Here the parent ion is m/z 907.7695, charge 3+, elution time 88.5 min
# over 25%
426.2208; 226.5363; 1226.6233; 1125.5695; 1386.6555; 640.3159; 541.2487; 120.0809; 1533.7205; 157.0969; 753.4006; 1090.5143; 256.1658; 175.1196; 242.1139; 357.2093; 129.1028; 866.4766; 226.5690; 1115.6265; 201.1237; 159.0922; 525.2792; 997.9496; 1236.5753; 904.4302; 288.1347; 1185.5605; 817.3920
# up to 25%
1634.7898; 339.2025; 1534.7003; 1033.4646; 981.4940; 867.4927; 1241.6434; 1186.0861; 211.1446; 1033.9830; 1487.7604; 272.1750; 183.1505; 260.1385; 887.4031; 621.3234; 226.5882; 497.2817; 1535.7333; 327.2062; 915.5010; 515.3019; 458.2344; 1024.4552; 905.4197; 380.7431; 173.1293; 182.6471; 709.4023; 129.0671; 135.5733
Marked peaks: 175.1196 y1 | 426.2208 y4 | 541.2487 y5 | 640.3159 y6 | 753.4006 y7 | 866.4766 y8 | 981.4940 y9 | 1125.5695 y11 | 1226.6233 y12 | 1386.6555 y13 | 1533.7205 y14 | 1634.7898 y15 | 997.9496 y19++ | 1033.4646 y20++ | 157.0969 b2 | 256.1658 b3 | 357.2093 b4 | 1024.4552 y20-H2O++ | 339.2025 b4-H2O | 525.2792 b5-H2O | 709.4023 b7-H2O | 129.1028 a2 | 173.1293 VT-CO internal | 201.1237 VT internal | 260.1385 TW-CO internal | 288.1347 TW internal | 120.0809 F immonium | 159.0922 W immonium
Plausible peptides:
1) GVVTWLASDASTFC(+57.02)TGSDIIVDGGHR	confident
Mods: carbamidomethylation on C14 | Elemental formula: C117H181N33O40S | Explained intensity: 60% | Backbone bonds with an ion: 17 of 25 | Neutral mass: 2720.287 Da | Residues whose order the peaks leave open: G1-V2, W5-L6, S8-S11, G16-S17, G23-H25
Probable co-eluting peptide: SGPLGSLFRPDNFVFGQSGAGNNWAK/3 at m/z 908.45, with 242.1139 b3 | 817.3920 y8 | 904.4302 y9 | 915.5010 b9 | 1236.5753 y12 | 1487.7604 b14

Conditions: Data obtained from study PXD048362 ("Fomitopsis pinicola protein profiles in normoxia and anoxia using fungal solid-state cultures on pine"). The sample comes from Fomitopsis pinicola. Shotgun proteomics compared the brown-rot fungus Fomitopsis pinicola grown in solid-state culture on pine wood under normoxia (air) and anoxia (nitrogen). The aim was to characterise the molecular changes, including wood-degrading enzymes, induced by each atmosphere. The peptides come from proteins digested with trypsin. Note that the instrument was Orbitrap Exploris 480.